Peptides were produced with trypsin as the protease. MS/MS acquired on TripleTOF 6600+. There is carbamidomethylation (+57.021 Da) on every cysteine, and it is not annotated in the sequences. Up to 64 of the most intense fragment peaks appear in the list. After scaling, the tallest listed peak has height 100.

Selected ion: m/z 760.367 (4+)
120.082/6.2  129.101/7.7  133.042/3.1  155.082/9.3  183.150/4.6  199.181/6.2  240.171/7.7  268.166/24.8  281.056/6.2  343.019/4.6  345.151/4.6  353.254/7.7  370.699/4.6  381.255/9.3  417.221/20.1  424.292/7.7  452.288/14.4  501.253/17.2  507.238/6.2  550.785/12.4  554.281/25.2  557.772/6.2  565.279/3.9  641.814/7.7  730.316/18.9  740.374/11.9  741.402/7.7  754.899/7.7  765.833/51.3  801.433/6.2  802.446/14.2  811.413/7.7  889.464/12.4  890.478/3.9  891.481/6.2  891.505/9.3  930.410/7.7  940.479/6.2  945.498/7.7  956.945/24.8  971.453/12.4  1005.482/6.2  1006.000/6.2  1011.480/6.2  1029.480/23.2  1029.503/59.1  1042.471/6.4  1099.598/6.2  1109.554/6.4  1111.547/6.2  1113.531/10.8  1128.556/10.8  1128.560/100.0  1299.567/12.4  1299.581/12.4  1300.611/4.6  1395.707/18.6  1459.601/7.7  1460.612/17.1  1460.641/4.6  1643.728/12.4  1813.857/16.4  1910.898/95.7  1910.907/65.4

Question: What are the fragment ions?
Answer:
mz,ion
133.042,C(cam) immonium
155.082,internal PG
268.166,internal PGL
370.699,y7(2+)
417.221,y4
452.288,internal PGLLA
554.281,y5
641.814,b12(2+)
730.316,y14(2+)
740.374,y7
754.899,b14(2+)
765.833,y15(2+)
811.413,y8
930.410,b8
971.453,y9
1005.482,y20(2+)
1011.480,b9-H2O
1029.480,b9
1042.471,y10
1111.547,b10-NH3
1113.531,y11
1128.556,b10
1299.581,y13
1395.707,b13
1459.601,y14
1643.728,y16
1813.857,y18
1910.898,y19

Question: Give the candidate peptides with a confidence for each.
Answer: KNEKGEDEVVPGLLACGEAACASVHGANR
Posterior probability: 0.99

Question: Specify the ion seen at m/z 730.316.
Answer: m/z 730.316 = y14(2+); the last 14 residues (CGEAACASVHGANR), charge 2+.

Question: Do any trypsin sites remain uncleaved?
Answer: After K1 and K4; 2 in total.